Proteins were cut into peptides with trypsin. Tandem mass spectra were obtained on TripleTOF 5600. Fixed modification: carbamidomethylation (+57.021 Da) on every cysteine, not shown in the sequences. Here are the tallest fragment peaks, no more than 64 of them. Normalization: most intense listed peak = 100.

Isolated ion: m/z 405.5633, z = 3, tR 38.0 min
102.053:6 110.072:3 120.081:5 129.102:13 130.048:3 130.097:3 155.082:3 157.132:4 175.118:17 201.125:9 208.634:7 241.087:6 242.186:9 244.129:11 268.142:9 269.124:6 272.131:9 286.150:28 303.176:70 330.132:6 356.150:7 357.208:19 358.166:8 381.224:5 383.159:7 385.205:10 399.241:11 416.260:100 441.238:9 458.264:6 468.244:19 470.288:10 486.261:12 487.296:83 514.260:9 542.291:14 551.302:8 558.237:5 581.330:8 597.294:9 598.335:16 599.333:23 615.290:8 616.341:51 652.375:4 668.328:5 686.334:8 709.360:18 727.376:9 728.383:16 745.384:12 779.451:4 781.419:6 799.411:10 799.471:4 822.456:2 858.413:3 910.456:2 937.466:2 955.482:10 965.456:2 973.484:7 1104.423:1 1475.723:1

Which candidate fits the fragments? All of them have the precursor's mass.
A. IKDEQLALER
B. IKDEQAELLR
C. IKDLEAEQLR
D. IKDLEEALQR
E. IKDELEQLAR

D

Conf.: confident, 99%
Fragment matches: 102.053 imm. E; 175.118 y(1); 208.634 y(3) 2+; 242.186 b(2); 244.129 int. KD; 286.150 y(2)-NH3; 303.176 y(2); 357.208 b(3); 399.241 y(3)-NH3; 416.260 y(3); 487.296 y(4); 542.291 y(9)-H2O 2+; 551.302 y(9) 2+; 581.330 b(5)-H2O; 598.335 y(5)-H2O; 599.333 b(5); 616.341 y(5); 727.376 y(6)-H2O; 728.383 b(6); 745.384 y(6); 781.419 b(7)-H2O; 799.411 b(7); 955.482 y(8)-H2O; 973.484 y(8)